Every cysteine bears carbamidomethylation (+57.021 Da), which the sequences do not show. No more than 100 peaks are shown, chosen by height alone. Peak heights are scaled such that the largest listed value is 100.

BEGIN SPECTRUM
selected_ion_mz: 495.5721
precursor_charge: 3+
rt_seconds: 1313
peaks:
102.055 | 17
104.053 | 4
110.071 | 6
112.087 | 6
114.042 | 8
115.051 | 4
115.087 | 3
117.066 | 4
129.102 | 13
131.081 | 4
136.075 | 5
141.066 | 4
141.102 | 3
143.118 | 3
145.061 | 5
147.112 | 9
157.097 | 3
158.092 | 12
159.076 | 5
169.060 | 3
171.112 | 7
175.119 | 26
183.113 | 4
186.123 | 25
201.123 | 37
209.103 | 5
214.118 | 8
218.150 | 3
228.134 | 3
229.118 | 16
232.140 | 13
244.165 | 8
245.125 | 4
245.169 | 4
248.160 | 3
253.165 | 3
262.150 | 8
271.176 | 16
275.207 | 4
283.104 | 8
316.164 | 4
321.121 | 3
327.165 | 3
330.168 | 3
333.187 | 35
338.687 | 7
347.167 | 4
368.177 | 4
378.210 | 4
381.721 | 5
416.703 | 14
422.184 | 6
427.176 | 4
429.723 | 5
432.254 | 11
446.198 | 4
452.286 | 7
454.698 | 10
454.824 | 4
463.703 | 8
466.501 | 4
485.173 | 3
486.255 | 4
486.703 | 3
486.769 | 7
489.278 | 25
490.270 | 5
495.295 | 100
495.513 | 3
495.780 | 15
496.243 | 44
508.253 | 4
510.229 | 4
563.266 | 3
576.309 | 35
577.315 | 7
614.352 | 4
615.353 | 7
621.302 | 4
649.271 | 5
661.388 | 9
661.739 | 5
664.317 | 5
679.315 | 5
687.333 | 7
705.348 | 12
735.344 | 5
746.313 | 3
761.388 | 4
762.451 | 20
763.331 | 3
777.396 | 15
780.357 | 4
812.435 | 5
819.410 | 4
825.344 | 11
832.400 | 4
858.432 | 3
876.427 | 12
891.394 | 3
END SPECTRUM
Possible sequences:
1. LDAHANGTESGVASR | 90%
Modifications: none
Formula: C59H97N21O24
Error: -4.8 ppm
Cleavages seen: 10 of 14
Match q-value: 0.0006
Neutral mass: 1483.694 Da
Order not fixed by the main ion series: L1-D2, A3-A5, N6-G7
Peak annotations:
* 201.123 = a2
* 333.187 = y3
* 576.309 = y6
* 175.119 = y1
* 489.278 = y5
* 102.055 = imm E
* 229.118 = b2
* 158.092 = y1-NH3
* 705.348 = y7
* 432.254 = y4
* 262.150 = y2
* 687.333 = y7-H2O
* 577.315 = y6 13C
* 110.071 = imm H
* 112.087 = imm R-NH3
* 679.315 = b7
* 446.198 = b9-H2O++
* 780.357 = b8
* 316.164 = y3-NH3
* 508.253 = b5
* 245.125 = y2-NH3
* 228.134 = int. GVA
* 763.331 = b8-NH3
* 891.394 = b9-H2O

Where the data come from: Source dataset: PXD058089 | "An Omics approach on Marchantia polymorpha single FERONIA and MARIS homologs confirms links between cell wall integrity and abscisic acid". This one is from Marchantia polymorpha. Digestion: trypsin. Note that the data were acquired on Q Exactive Plus with HCD fragmentation.